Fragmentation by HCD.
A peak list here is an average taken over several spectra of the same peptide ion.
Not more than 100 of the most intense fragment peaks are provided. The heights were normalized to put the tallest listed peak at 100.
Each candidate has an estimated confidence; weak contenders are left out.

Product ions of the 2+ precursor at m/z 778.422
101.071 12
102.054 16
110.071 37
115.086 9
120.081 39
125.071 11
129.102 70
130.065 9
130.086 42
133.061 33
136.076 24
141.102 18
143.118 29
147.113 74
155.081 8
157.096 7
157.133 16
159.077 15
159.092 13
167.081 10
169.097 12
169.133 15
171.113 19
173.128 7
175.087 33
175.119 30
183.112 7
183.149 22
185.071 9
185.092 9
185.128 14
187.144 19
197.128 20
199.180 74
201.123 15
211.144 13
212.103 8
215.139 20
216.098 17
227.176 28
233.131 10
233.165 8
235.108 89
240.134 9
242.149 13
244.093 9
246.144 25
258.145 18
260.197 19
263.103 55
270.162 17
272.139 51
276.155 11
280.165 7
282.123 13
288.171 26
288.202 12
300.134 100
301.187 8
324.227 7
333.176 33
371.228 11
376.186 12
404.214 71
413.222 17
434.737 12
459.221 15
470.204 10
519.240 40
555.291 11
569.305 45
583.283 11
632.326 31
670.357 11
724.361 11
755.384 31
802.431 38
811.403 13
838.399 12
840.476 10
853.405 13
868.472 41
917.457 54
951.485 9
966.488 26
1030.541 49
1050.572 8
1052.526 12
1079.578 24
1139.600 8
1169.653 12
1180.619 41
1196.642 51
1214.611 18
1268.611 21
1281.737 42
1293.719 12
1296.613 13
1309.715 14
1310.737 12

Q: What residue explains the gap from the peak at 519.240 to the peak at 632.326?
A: The spacing comes out at 113.086. That corresponds to leucine or isoleucine (L/I), residue mass 113.084.

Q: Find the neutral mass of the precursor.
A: 1554.829 Da; that is (m/z − 1.00728) times 2.

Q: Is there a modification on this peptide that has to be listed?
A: Yes, specifically oxidation on L1.

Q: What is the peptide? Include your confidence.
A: L(ox)LPWIDGLLDAGEK
Conf.: very high, 99%
Not ruled out: -

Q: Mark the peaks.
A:
147.113,y1
276.155,y2
333.176,y3
404.214,y4
519.240,y5
632.326,y6
802.431,y8
917.457,y9
1030.541,y10
129.102,y1-H2O
130.086,y1-NH3
258.145,y2-H2O
244.093,internal-DAG
102.054,imm(E)
159.092,imm(W)

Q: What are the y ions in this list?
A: y1, y2, y3, y4, y5, y6, y8, y9 and y10.

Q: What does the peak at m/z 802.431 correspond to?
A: m/z 802.431 is assigned as y8, that is, the last 8 residues (GLLDAGEK), charge 1+.